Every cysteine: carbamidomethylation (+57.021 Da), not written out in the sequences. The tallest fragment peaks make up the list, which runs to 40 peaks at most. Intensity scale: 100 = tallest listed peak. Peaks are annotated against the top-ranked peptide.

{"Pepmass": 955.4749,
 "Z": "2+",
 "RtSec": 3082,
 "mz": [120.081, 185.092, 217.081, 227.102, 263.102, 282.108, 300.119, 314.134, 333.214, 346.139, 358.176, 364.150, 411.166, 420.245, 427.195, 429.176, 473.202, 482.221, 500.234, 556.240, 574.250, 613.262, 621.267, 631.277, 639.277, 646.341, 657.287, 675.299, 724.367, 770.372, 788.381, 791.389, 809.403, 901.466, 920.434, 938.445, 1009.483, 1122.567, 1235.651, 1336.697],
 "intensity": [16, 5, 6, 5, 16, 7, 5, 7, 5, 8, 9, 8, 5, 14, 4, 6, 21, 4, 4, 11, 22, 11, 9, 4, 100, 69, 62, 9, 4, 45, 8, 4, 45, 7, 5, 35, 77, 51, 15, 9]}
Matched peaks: 1009.483 [y9+], 646.341 [y6+], 657.287 [b6-H2O+], 1122.567 [y10+], 770.372 [b7-H2O+], 809.403 [y7+], 938.445 [y8+], 574.250 [b5+], 473.202 [b4+], 263.102 [FD internal], 120.081 [immonium F], 1235.651 [y11+], 420.245 [y4+], 556.240 [b5-H2O+], 1336.697 [y12+], 358.176 [b3+], 675.299 [b6+], 346.139 [FDT-H2O internal], 364.150 [FDT internal], 788.381 [b7+], 901.466 [b8+], 314.134 [PES internal], 217.081 [DT internal], 333.214 [y3+], 920.434 [y8-H2O+], 227.102 [PE internal], 791.389 [y7-H2O+], 500.234 [PESSV internal]
Top hit: (pyro)-QVFDTTLLAEYPESSVK (almost certain, 99%)
Mods: cyclisation to pyroglutamate on the N-terminus | Formula: C87H132N18O30 | Cleavages seen: 11 of 16 | Precursor neutral mass: 1908.935 Da | Order not fixed by the main ion series: Q1-F3, P12-E13, S15-K17

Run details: Organism: Homo sapiens. Protease used: trypsin. The data were collected using HCD fragmentation.